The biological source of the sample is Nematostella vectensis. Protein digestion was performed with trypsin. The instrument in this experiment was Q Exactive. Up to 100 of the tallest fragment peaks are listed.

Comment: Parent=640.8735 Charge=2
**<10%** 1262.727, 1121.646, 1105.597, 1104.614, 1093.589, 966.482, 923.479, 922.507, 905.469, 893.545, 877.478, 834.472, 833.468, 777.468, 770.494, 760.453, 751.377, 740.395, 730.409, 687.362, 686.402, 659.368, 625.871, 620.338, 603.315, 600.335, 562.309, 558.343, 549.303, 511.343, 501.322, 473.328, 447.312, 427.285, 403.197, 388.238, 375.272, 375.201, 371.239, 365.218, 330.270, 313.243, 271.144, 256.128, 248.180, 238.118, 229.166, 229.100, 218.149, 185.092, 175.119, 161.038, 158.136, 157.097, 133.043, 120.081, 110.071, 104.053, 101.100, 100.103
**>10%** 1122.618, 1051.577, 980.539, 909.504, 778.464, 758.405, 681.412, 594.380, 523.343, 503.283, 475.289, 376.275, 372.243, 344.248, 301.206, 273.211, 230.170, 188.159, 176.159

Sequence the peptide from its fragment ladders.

The uncharged mass of the precursor at m/z 640.8735 (2+) is 1279.732 Da.

Start at 19.018 (water plus a proton) and follow the y series from the C-terminus:
y1 376.275: +357.257 = K(+229.16)
y2 523.343: +147.068 = F
y3 594.380: +71.037 = A
y4 681.412: +87.032 = S
y5 778.464: +97.052 = P
y6 909.504: +131.040 = M
y7 980.539: +71.035 = A
MH+ exceeds the last y ion by 300.20, corresponding to A with the terminal +229.16

b series, read from the N-terminus, beginning at a proton (1.007):
b1 301.206: +300.199 = A with the terminal +229.16
b2 372.243: +71.037 = A
b3 503.283: +131.040 = M
b4 600.335: +97.052 = P
b5 687.362: +87.027 = S
b6 758.405: +71.043 = A
b7 905.469: +147.064 = F
From the last b ion up to MH+ less water: 357.26 = K(+229.16)

(tmt)-AAMPSAFK(tmt) matches; calculated mass 1279.736 Da.

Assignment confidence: 99%
Fragment assignments: y1 at 376.28 | y2 at 523.34 | y3 at 594.38 | y4 at 681.41 | y5 at 778.46 | y6 at 909.50 | y7 at 980.54 | b1 at 301.21 | b2 at 372.24 | b3 at 503.28 | b4 at 600.34 | b5 at 687.36 | b6 at 758.41 | b7 at 905.47 | y5-H2O at 760.45 | b6-H2O at 740.40 | a1 at 273.21 | a2 at 344.25 | a3 at 475.29 | a5 at 659.37 | a6 at 730.41 | a7 at 877.48 | PS-CO internal at 157.10 | PS internal at 185.09 | MP internal at 229.10 | PSA-H2O internal at 238.12 | PSA internal at 256.13 | PSAF internal at 403.20 | M immonium at 104.05 | F immonium at 120.08 | cleaved tag at 230.17